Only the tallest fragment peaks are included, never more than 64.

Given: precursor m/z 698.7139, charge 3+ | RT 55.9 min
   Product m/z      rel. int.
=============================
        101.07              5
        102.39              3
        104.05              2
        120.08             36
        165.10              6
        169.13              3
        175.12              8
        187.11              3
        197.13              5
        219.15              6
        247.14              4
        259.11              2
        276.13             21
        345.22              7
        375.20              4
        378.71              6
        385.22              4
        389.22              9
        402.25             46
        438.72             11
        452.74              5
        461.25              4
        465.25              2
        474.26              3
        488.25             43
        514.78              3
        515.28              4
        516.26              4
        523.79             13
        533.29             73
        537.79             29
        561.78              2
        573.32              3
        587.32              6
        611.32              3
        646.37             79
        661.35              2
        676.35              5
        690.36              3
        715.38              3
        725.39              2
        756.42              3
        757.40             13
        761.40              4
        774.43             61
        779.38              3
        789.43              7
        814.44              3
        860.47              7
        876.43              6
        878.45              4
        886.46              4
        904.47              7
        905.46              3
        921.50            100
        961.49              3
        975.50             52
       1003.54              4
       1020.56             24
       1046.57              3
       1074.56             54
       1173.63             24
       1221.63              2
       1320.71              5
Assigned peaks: 175.12 y1 +R, 345.22 y3 +GL, 402.25 y4 +G, 533.29 y5 +M, 646.37 y6 +L, 774.43 y7 +Q, 921.50 y8 +F, 461.25 y8++, 1020.56 y9 +V, 197.13 b2 +VP, 676.35 b6, 789.43 b7 +L, 860.47 b8 +A, 975.50 b9 +D, 488.25 b9++, 1074.56 b10 +V, 537.79 b10++, 1173.63 b11 +V, 587.32 b11++, 1320.71 b12 +F, 385.22 y4-NH3, 516.26 y5-NH3, 757.40 y7-NH3, 904.47 y8-NH3, 452.74 y8-NH3++, 1003.54 y9-NH3, 169.13 a2, 1046.57 a10, 219.15 internal VF-CO, 247.14 internal VF, 276.13 internal FQ, 375.20 internal VFQ, 389.22 internal PYK, 690.36 internal PYKGML, 101.07 immonium Q, 104.05 immonium M, 120.08 immonium F
Leading candidate: VPYKGMLADVVFQLMGGLR
Chance of being right: 0.99
Modified residues: none; Molecular formula: C96H156N24O24S2; Error: +1.6 ppm; Bond coverage: 13 of 18; Protein match: Inosine-5'-monophosphate dehydrogenase (guaB, B2UQ38); Species: Akkermansia muciniphila; Measured neutral mass: 2093.120 Da; Residues whose order the peaks leave open: V1-P2, Y3-M6, G17-L18

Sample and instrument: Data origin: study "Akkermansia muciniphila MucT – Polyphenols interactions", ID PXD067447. The origin of the sample is Akkermansia muciniphila ATCC BAA-835. Conditions of this sample: strain: MucT (ATCC BAA-835); material: cells; medium: basal medium; treatment: vehicle control; time: 12 h. The digest was prepared with trypsin. How were the spectra acquired? On Orbitrap Exploris 480, using HCD.